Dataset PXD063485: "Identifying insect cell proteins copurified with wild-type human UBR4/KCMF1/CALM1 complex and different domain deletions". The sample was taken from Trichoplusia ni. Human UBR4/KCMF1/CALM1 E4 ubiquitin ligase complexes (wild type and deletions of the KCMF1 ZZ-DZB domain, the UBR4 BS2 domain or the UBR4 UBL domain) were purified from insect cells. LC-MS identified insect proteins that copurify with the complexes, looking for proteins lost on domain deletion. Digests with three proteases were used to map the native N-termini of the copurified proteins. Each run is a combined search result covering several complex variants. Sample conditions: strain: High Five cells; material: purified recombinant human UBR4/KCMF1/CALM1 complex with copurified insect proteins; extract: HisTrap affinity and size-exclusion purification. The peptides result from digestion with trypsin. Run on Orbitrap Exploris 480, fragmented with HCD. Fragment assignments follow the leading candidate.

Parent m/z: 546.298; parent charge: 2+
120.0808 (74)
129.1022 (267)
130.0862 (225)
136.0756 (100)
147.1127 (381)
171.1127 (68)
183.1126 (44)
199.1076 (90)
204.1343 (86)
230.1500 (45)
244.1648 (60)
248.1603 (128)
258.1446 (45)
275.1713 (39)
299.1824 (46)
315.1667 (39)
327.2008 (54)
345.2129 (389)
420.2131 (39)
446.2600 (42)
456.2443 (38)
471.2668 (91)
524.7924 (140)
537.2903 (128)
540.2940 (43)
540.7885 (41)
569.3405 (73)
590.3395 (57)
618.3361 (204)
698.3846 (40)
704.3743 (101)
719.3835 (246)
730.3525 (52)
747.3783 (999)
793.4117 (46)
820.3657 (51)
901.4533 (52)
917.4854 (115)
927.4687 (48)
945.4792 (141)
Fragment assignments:
120.0808  imm(F)
129.1022  y_1-18
130.0862  y_1-17
147.1127  y_1
171.1127  internal-PT-28
199.1076  internal-PT
230.1500  y_2-18
248.1603  y_2
299.1824  b_2
327.2008  y_3-18
345.2129  y_3
456.2443  y_4-18
471.2668  b_4
537.2903  precursor-18(2+)
590.3395  a_5
618.3361  b_5
719.3835  a_6
730.3525  b_6-17
747.3783  b_6
793.4117  y_7
917.4854  a_8
927.4687  b_8-18
945.4792  b_8
Proposed sequence: (+43.01)-VRTAFEPTK
How sure: fairly confident
Modified residues: carbamylation on the N-terminus | Elemental formula: C48H78N14O15 | Calculated mass: 1090.5771 Da | Explained intensity: 79% | Bond coverage: 6 of 8 | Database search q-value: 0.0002 | Protein: La-related protein 1-like (LOC113508673, A0A7E5X2W4) | Position in protein: 532-540 | Protein's organism: Trichoplusia ni | Neutral mass: 1090.581 Da